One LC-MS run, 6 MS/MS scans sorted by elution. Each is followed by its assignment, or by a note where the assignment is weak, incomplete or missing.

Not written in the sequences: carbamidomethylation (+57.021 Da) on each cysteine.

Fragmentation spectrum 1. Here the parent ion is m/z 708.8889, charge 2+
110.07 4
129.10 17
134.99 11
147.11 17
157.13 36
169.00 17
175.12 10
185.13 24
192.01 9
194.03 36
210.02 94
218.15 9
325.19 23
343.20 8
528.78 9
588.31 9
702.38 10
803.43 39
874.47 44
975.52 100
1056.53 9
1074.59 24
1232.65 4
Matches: {"ALGTVTATNTVNVR": 0.90}
Molecular formula: C59H105N19O21; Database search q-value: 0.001; Order not fixed by the main ion series: A1-L2, G3-T4, N9-V13
Annotation: 157.13 a2+; 175.12 y1+; 185.13 b2+; 325.19 b4-H2O+; 343.20 b4+; 702.38 y6+; 803.43 y7+; 874.47 y8+; 975.52 y9+; 1074.59 y10+; 1232.65 y12+

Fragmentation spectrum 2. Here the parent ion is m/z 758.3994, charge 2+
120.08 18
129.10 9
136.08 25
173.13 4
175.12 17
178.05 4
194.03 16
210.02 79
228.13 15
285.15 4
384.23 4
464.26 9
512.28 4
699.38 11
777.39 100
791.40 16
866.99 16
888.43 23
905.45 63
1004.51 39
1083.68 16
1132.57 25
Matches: {"VGVQQVQPTDFAAR": 0.90}
Molecular formula: C66H106N20O21; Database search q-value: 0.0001; Order not fixed by the main ion series: V1-Q4, P8-D10, F11-A13
Annotation: 120.08 imm. F; 129.10 a2+; 175.12 y1+; 228.13 VQ internal; 285.15 GVQ internal; 384.23 b4+; 464.26 y4+; 512.28 b5+; 777.39 y7+; 888.43 y8-NH3+; 905.45 y8+; 1004.51 y9+; 1132.57 y10+

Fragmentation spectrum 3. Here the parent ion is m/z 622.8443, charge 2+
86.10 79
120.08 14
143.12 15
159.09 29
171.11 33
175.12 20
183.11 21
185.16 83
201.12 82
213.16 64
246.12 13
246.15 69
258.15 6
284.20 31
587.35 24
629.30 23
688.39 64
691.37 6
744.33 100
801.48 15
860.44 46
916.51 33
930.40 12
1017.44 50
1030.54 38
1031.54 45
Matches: {"LGSADLTLIDAR": 0.99}
Molecular formula: C53H93N15O19; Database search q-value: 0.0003; Order not fixed by the main ion series: L1-G2, L8-D10
Annotation: 86.10 imm. L/I; 143.12 a2+; 171.11 b2+; 175.12 y1+; 246.15 y2+; 258.15 b3+; 587.35 y5+; 688.39 y6+; 801.48 y7+; 916.51 y8+

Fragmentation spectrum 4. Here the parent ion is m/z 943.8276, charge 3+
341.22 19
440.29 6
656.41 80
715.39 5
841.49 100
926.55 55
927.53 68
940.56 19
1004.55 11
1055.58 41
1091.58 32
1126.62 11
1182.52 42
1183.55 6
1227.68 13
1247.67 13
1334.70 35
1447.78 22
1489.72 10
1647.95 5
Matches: {"AVETAEDSEHLPPLLTADVGQPLALSR": 0.90}
Molecular formula: C123H201N33O43; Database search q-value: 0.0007; Order not fixed by the main ion series: A1-L11, P12-L14, G20-Q21, P22-R27
Annotation: 656.41 y6+; 841.49 y8+; 940.56 y9+; 1055.58 y10+; 1126.62 y11+; 1182.52 b11+; 1227.68 y12+; 1489.72 b14+; 1647.95 y16+

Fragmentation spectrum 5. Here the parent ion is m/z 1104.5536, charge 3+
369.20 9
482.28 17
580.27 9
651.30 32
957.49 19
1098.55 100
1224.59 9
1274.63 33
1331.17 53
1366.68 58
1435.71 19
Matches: {"EIAEHALTATVVASEHEDLCQQVQAVLHGR": 0.60, "other": 0.40}
Annotation: 369.20 y3+; 482.28 y4+; 580.27 b5+; 651.30 b6+; 1098.55 precursor-H2O+++; 1274.63 y23++; 1331.17 y24++; 1366.68 y25++

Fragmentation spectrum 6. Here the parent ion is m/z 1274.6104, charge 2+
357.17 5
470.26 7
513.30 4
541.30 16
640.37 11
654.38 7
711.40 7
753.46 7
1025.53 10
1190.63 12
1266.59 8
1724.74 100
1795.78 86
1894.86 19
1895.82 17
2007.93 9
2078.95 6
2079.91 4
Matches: {"LADGIALVAPMDDEQGEETIFSAR": 0.90}
Molecular formula: C109H174N28O40S; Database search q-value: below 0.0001; Order not fixed by the main ion series: L1-G4, P10-D13, E14-R24
Annotation: 357.17 b4+; 470.26 b5+; 513.30 a6+; 541.30 b6+; 654.38 b7+; 753.46 b8+; 1266.59 y11+; 1724.74 y15+; 1795.78 y16+; 1894.86 y17+; 2007.93 y18+; 2078.95 y19+

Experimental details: Sample source (organism): Pseudomonas putida KT2440. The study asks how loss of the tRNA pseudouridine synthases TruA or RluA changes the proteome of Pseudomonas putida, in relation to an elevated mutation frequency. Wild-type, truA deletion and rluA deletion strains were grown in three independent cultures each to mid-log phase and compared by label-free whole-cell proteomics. Experimental condition: strain: PaW85 (KT2440 isogenic); material: whole cells; genotype: truA deletion; medium: M9 glucose + casamino acids; time: mid-log phase. The peptides result from digestion with trypsin. Source instrument: LTQ Orbitrap XL.